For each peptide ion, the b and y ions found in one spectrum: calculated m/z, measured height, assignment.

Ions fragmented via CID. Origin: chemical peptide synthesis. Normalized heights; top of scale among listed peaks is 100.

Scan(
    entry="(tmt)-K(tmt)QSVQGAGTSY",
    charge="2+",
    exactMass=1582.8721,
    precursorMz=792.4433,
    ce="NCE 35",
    ions=[(269.11,4,"y2"),(427.18,1,"y4"),(498.22,2,"y5"),(515.33,47,"b5^2+"),(543.84,55,"b6^2+"),(555.24,7,"y6"),(579.36,77,"b7^2+"),(587.43,18,"b1"),(607.87,62,"b8^2+"),(658.39,100,"b9^2+"),(683.30,7,"y7"),(701.91,88,"b10^2+"),(715.49,14,"b2"),(782.37,24,"y8"),(802.52,8,"b3"),(901.59,29,"b4"),(997.46,3,"y10"),(1029.65,43,"b5"),(1086.67,11,"b6"),(1157.70,13,"b7"),(1214.73,7,"b8"),(1315.77,2,"b9")]
)

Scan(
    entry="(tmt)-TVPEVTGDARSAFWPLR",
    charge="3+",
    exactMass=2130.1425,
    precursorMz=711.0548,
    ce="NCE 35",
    ions=[(331.22,5,"b1"),(385.26,3,"y3"),(430.29,11,"b2"),(516.79,7,"y8^2+"),(552.31,100,"y9^2+"),(571.34,5,"y4"),(609.82,4,"y10^2+"),(628.35,7,"b10^2+"),(638.33,3,"y11^2+"),(656.38,18,"b4"),(671.86,5,"b11^2+"),(688.86,40,"y12^2+"),(718.40,4,"y5"),(738.39,15,"y13^2+"),(755.45,8,"b5"),(780.91,8,"b13^2+"),(789.44,5,"y6"),(802.91,4,"y14^2+"),(851.44,20,"y15^2+"),(856.50,3,"b6"),(873.95,7,"b14^2+"),(876.47,5,"y7"),(900.97,7,"y16^2+"),(913.52,1,"b7"),(922.48,5,"b15^2+"),(979.02,14,"b16^2+"),(1028.55,41,"b8"),(1103.61,1,"y9")]
)

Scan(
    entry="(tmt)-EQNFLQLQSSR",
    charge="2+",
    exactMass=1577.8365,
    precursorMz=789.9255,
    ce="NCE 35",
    ions=[(262.15,3,"y2"),(349.18,14,"y3"),(359.21,43,"b1"),(359.70,8,"y6^2+"),(416.24,2,"y7^2+"),(477.24,17,"y4"),(487.27,30,"b2"),(590.33,44,"y5"),(601.31,57,"b3"),(610.82,2,"y10^2+"),(718.38,39,"y6"),(748.38,98,"b4"),(831.47,41,"y7"),(861.47,77,"b5"),(978.54,38,"y8"),(989.53,100,"b6"),(1092.58,40,"y9"),(1102.61,53,"b7"),(1220.64,57,"y10"),(1230.67,31,"b8"),(1317.70,8,"b9"),(1404.73,17,"b10")]
)

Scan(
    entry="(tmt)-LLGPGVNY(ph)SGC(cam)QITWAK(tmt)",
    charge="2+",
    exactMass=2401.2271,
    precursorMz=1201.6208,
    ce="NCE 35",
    ions=[(343.25,19,"b1"),(376.28,54,"y1"),(447.31,45,"y2"),(456.34,68,"b2"),(513.36,74,"b3"),(596.82,6,"y8^2+"),(610.41,12,"b4"),(633.39,56,"y3"),(640.34,5,"y9^2+"),(667.43,48,"b5"),(734.44,100,"y4"),(761.85,8,"y10^2+"),(766.50,66,"b6"),(847.52,27,"y5"),(868.41,22,"y12^2+"),(880.55,33,"b7"),(896.92,10,"y13^2+"),(945.44,39,"y14^2+"),(973.96,42,"y15^2+"),(975.58,35,"y6"),(1030.50,60,"y16^2+"),(1123.58,81,"b8"),(1135.61,60,"y7"),(1192.63,51,"y8"),(1210.61,11,"b9"),(1267.63,24,"b10"),(1279.67,58,"y9"),(1427.66,16,"b11"),(1522.70,28,"y10"),(1555.72,27,"b12"),(1636.74,54,"y11"),(1668.80,59,"b13"),(1735.81,17,"y12"),(1769.85,8,"b14"),(1792.83,40,"y13"),(1889.88,58,"y14"),(1946.90,70,"y15"),(1955.93,9,"b15")]
)

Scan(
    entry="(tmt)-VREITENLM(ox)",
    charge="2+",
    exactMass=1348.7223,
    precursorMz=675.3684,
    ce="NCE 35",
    ions=[(279.14,6,"y2"),(329.24,2,"b1"),(393.18,4,"y3"),(414.76,2,"b5^2+"),(479.28,30,"b6^2+"),(485.34,6,"b2"),(522.22,12,"y4"),(536.30,62,"b7^2+"),(592.85,100,"b8^2+"),(614.38,8,"b3"),(623.27,4,"y5"),(727.47,10,"b4"),(736.35,2,"y6"),(828.51,8,"b5"),(957.56,16,"b6"),(1021.50,4,"y8"),(1071.60,20,"b7"),(1184.68,16,"b8")]
)

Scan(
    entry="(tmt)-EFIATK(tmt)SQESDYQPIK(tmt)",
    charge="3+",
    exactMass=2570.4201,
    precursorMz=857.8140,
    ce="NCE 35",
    ions=[(357.74,1,"y4^2+"),(359.21,13,"b1"),(376.28,32,"y1"),(489.36,4,"y2"),(506.28,12,"b2"),(574.86,12,"b6^2+"),(586.41,68,"y3"),(604.82,2,"y8^2+"),(618.37,8,"b7^2+"),(619.37,12,"b3"),(668.85,2,"y9^2+"),(682.40,17,"b8^2+"),(690.40,10,"b4"),(712.37,2,"y10^2+"),(714.47,7,"y4"),(746.92,23,"b9^2+"),(790.44,12,"b10^2+"),(791.45,39,"b5"),(847.95,49,"b11^2+"),(877.53,37,"y5"),(891.00,4,"y11^2+"),(929.49,27,"b12^2+"),(941.52,10,"y12^2+"),(977.04,20,"y13^2+"),(992.56,10,"y6"),(993.51,100,"b13^2+"),(1033.58,11,"y14^2+"),(1042.04,5,"b14^2+"),(1079.59,12,"y7"),(1098.58,18,"b15^2+"),(1107.11,27,"y15^2+"),(1148.71,2,"b6"),(1208.64,62,"y8"),(1336.69,4,"y9"),(1423.73,5,"y10"),(1694.90,2,"b11"),(1857.96,1,"b12"),(1986.02,2,"b13")]
)

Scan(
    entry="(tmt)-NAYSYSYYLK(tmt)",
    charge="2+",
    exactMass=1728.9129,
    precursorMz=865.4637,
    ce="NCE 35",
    ions=[(344.21,35,"b1"),(376.28,55,"y1"),(415.25,38,"b2"),(489.36,32,"y2"),(533.29,2,"y6^2+"),(576.81,4,"y7^2+"),(578.31,49,"b3"),(652.42,49,"y3"),(658.34,1,"y8^2+"),(665.35,33,"b4"),(693.86,1,"y9^2+"),(815.49,100,"y4"),(828.41,28,"b5"),(902.52,50,"y5"),(915.44,32,"b6"),(1065.58,41,"y6"),(1078.50,22,"b7"),(1152.61,72,"y7"),(1241.57,44,"b8"),(1315.68,44,"y8"),(1354.65,37,"b9"),(1386.71,26,"y9")]
)

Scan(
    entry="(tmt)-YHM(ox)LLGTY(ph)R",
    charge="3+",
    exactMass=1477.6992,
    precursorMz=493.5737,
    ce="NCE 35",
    ions=[(265.65,6,"b2^2+"),(339.17,59,"b3^2+"),(345.15,2,"y5^2+"),(393.23,3,"b1"),(395.71,100,"b4^2+"),(418.15,2,"y2"),(452.25,46,"b5^2+"),(475.21,12,"y7^2+"),(480.76,4,"b6^2+"),(519.20,6,"y3"),(530.29,21,"b2"),(531.29,6,"b7^2+"),(576.22,68,"y4"),(652.80,1,"b8^2+"),(677.33,3,"b3"),(689.30,34,"y5"),(790.41,2,"b4"),(802.39,8,"y6")]
)

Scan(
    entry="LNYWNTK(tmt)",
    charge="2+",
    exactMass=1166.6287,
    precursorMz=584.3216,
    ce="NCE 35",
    ions=[(228.13,30,"b2"),(376.28,61,"y1"),(389.23,1,"y4^2+"),(391.20,46,"b3"),(470.76,43,"y5^2+"),(477.32,55,"y2"),(527.78,11,"y6^2+"),(577.28,20,"b4"),(591.37,100,"y3"),(691.32,19,"b5"),(777.45,83,"y4"),(792.37,11,"b6"),(940.51,39,"y5")]
)

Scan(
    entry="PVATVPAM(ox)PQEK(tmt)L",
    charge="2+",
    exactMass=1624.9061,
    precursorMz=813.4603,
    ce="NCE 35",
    ions=[(268.17,4,"b3"),(369.21,4,"b4"),(468.28,10,"b5"),(489.36,2,"y2"),(579.82,22,"y8^2+"),(618.40,2,"y3"),(629.36,4,"y9^2+"),(679.88,1,"y10^2+"),(715.40,5,"y11^2+"),(746.46,1,"y4"),(747.91,11,"b12^2+"),(783.41,7,"b8"),(843.51,21,"y5"),(990.55,4,"y6"),(1061.59,1,"y7"),(1158.64,100,"y8"),(1257.71,4,"y9"),(1358.76,1,"y10")]
)

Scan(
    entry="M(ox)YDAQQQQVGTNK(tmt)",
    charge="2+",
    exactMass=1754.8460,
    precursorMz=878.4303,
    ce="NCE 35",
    ions=[(311.11,3,"b2"),(376.28,13,"y1"),(426.13,6,"b3"),(490.32,13,"y2"),(497.17,7,"b4"),(591.37,10,"y3"),(625.23,10,"b5"),(630.35,7,"y9^2+"),(648.39,100,"y4"),(665.87,5,"y10^2+"),(723.38,5,"y11^2+"),(747.46,40,"y5"),(753.29,12,"b6"),(804.91,2,"y12^2+"),(1003.57,29,"y7"),(1009.40,13,"b8"),(1108.47,48,"b9"),(1131.63,28,"y8"),(1165.49,5,"b10"),(1259.69,9,"y9"),(1266.54,9,"b11"),(1330.73,6,"y10"),(1380.58,8,"b12"),(1445.75,2,"y11")]
)

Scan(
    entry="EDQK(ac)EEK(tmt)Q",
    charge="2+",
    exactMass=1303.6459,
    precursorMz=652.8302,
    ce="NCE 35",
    ions=[(245.08,2,"b2"),(336.65,9,"b5^2+"),(373.14,5,"b3"),(381.71,2,"y4^2+"),(401.17,1,"b6^2+"),(466.77,100,"y5^2+"),(504.33,55,"y2"),(530.80,72,"y6^2+"),(543.24,12,"b4"),(579.80,100,"b7^2+"),(588.31,5,"y7^2+"),(633.38,65,"y3"),(672.28,10,"b5"),(762.42,49,"y4"),(801.33,34,"b6"),(932.53,14,"y5"),(1158.58,12,"b7")]
)

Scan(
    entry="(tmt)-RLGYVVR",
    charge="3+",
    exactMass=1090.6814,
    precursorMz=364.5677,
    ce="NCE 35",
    ions=[(137.60,2,"y2^2+"),(175.12,43,"y1"),(187.13,4,"y3^2+"),(193.64,19,"b1^2+"),(250.18,1,"b2^2+"),(268.66,4,"y4^2+"),(274.19,48,"y2"),(278.69,7,"b3^2+"),(297.17,2,"y5^2+"),(353.72,2,"y6^2+"),(360.22,1,"b4^2+"),(373.26,57,"y3"),(386.27,2,"b1"),(409.76,88,"b5^2+"),(459.29,100,"b6^2+"),(499.36,1,"b2"),(536.32,19,"y4"),(556.38,1,"b3"),(593.34,16,"y5"),(706.42,7,"y6"),(719.44,3,"b4"),(818.51,9,"b5")]
)

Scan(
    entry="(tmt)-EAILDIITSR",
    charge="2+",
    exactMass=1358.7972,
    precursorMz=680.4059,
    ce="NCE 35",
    ions=[(359.21,12,"b1"),(363.20,2,"y3"),(430.25,15,"b2"),(476.28,3,"y4"),(543.33,19,"b3"),(589.37,100,"y5"),(656.42,9,"b4"),(704.39,7,"y6"),(771.45,99,"b5"),(817.48,14,"y7"),(884.53,23,"b6"),(930.56,10,"y8"),(997.61,15,"b7"),(1001.60,22,"y9"),(1098.66,3,"b8"),(1185.69,2,"b9")]
)